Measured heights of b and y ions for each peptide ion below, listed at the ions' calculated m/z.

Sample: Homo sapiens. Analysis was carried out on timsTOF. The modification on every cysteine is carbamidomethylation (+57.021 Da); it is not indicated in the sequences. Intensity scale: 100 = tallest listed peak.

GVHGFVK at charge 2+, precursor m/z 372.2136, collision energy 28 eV
-----
{294.1561, 100} [b3]
{351.1775, 14} [b4]
{450.2711, 20} [y4]
{498.2459, 22} [b5]
{597.3143, 25} [b6]
-----

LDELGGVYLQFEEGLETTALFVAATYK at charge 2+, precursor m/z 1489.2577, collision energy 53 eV
-----
{310.1761, 64} [y2]
{799.4349, 62} [y7]
{960.5037, 100} [b9]
{1084.6038, 39} [y10]
{1314.6940, 37} [y12]
{1493.7158, 40} [b13]
-----

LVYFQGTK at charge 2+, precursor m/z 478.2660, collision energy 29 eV
-----
{248.1605, 22} [y2]
{305.1819, 28} [y3]
{433.2405, 26} [y4]
{580.3090, 22} [y5]
{743.3723, 100} [y6]
{842.4407, 22} [y7]
-----

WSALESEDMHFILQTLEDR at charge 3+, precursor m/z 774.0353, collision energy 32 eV
-----
{274.1186, 74} [b2]
{345.1557, 28} [b3]
{633.3203, 79} [y5]
{667.2795, 63} [b11^2]
{723.8215, 46} [b12^2]
{761.3788, 43} [y6]
{780.3636, 100} [b13^2]
{803.3570, 29} [b7]
{867.4118, 82} [y14^2]
{874.4629, 61} [y7]
{931.9331, 46} [y15^2]
{988.4751, 96} [y16^2]
{1023.9937, 85} [y17^2]
{1067.5096, 63} [y18^2]
{1134.6154, 32} [y9]
-----

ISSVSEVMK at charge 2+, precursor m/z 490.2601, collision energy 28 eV
-----
{201.1234, 13} [b2]
{278.1533, 9} [y2]
{377.2217, 14} [y3]
{474.2558, 15} [b5]
{593.2963, 17} [y5]
{692.3647, 9} [y6]
{702.3668, 12} [b7]
{779.3968, 73} [y7]
{833.4073, 14} [b8]
{866.4288, 100} [y8]
-----

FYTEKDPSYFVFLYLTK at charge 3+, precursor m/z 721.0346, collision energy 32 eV
-----
{311.1390, 55} [b2]
{361.2445, 100} [y3]
{639.7875, 50} [b10^2]
{784.3512, 52} [b6]
{784.4603, 55} [y6]
{810.9373, 32} [y13^2]
{819.3979, 62} [b13^2]
{883.5287, 30} [y7]
{925.9824, 63} [y15^2]
{968.4360, 50} [b8]
{1030.5972, 54} [y8]
{1193.6605, 31} [y9]
-----

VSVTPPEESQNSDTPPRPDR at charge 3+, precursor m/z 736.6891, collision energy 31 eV
-----
{286.1761, 42} [b3]
{369.2063, 35} [y6^2]
{387.2238, 53} [b4]
{581.3293, 17} [b6]
{814.3690, 34} [y14^2]
{862.8953, 20} [y15^2]
{911.4218, 100} [y16^2]
{911.4343, 24} [b17^2]
{961.9456, 42} [y17^2]
{1011.4798, 21} [y18^2]
{1017.4742, 20} [b19^2]
{1054.9958, 30} [y19^2]
-----

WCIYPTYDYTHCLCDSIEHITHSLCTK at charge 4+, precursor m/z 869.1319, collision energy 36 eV
-----
{347.1172, 97} [b2]
{373.1867, 54} [y6^2]
{408.1911, 51} [y3]
{460.2013, 75} [b3]
{480.2526, 42} [y8^2]
{548.7820, 66} [y9^2]
{608.3073, 30} [y5]
{613.3033, 100} [y10^2]
{623.2646, 40} [b4]
{713.3614, 66} [y12^2]
{720.3174, 20} [b5]
{745.3661, 19} [y6]
{750.8163, 56} [b11^2]
{830.8316, 27} [b12^2]
{846.4138, 30} [y7]
{959.4979, 32} [y8]
{987.4475, 19} [y16^2]
{1024.9025, 37} [b15^2]
{1055.9769, 42} [y17^2]
{1096.5568, 23} [y9]
{1099.4553, 30} [b8]
{1106.5009, 43} [y18^2]
{1188.0325, 34} [y19^2]
{1225.5994, 18} [y10]
{1245.5460, 21} [y20^2]
{1377.6014, 44} [y22^2]
{1507.6595, 52} [y24^2]
-----

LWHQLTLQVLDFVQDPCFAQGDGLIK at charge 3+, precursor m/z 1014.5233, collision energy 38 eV
-----
{260.1969, 47} [y2]
{430.3024, 31} [y4]
{545.3293, 25} [y5]
{560.3191, 62} [b9^2]
{602.3508, 36} [y6]
{603.3028, 85} [y11^2]
{616.8611, 93} [b10^2]
{660.8163, 86} [y12^2]
{674.3746, 35} [b11^2]
{678.3722, 37} [b5]
{724.8456, 39} [y13^2]
{730.4094, 52} [y7]
{747.9088, 100} [b12^2]
{774.3798, 71} [y14^2]
{779.4199, 24} [b6]
{797.4431, 39} [b13^2]
{801.4465, 38} [y8]
{847.9140, 48} [y15^2]
{861.4723, 45} [b14^2]
{892.5040, 48} [b7]
{905.4274, 30} [y16^2]
{918.9858, 82} [b15^2]
{948.5149, 36} [y9]
{961.9695, 45} [y17^2]
{1020.5625, 22} [b8]
{1075.5330, 68} [y19^2]
{1108.5455, 51} [y10]
{1119.6310, 24} [b9]
{1121.0616, 43} [b18^2]
{1205.5983, 32} [y11]
{1232.7150, 32} [b10]
{1249.1202, 31} [b21^2]
{1303.1702, 62} [y23^2]
{1320.6252, 64} [y12]
{1347.7419, 14} [b11]
{1448.6838, 36} [y13]
{1494.8103, 21} [b12]
{1547.7522, 37} [y14]
{1694.8207, 42} [y15]
-----

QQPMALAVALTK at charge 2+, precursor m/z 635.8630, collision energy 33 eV
-----
{248.1605, 52} [y2]
{257.1244, 35} [b2]
{361.2445, 19} [y3]
{432.2816, 31} [y4]
{531.3501, 62} [y5]
{556.2548, 22} [b5]
{602.3872, 85} [y6]
{715.4713, 78} [y7]
{786.5084, 37} [y8]
{839.4444, 35} [b8]
{910.4815, 36} [b9]
{917.5488, 22} [y9]
{1014.6016, 100} [y10]
{1142.6602, 44} [y11]
-----

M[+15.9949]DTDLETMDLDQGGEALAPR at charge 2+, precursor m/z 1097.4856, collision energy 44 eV
-----
{272.1717, 100} [y2]
{343.2088, 89} [y3]
{479.1443, 53} [b4]
{527.3300, 74} [y5]
{592.2283, 56} [b5]
{713.3940, 75} [y7]
{721.2709, 63} [b6]
{770.4155, 45} [y8]
{822.3186, 38} [b7]
{898.4741, 36} [y9]
{953.3591, 37} [b8]
{1013.5010, 100} [y10]
{1068.3860, 45} [b9]
{1241.6121, 61} [y12]
{1372.6526, 36} [y13]
{1473.7002, 26} [y14]
{1602.7428, 50} [y15]
-----

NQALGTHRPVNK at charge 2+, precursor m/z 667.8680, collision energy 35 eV
-----
{314.1459, 76} [b3]
{457.2769, 89} [y4]
{613.3780, 52} [y5]
{878.4591, 62} [b8]
{908.5061, 100} [y8]
{1021.5901, 51} [y9]
{1092.6272, 55} [y10]
-----

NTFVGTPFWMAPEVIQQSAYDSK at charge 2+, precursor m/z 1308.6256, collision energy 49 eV
-----
{349.1718, 80} [y3]
{363.1663, 63} [b3]
{462.2347, 32} [b4]
{512.2351, 80} [y4]
{519.2562, 100} [b5]
{583.2722, 33} [y5]
{620.3038, 26} [b6]
{670.3043, 25} [y6]
{717.3566, 31} [b7]
{798.3629, 24} [y7]
{864.4250, 37} [b8]
{926.4214, 23} [y8]
{1050.5044, 21} [b9]
{1181.5448, 26} [b10]
{1252.5819, 27} [b11]
{1267.6165, 20} [y11]
{1364.6692, 36} [y12]
{1435.7063, 24} [y13]
{1566.7468, 24} [y14]
-----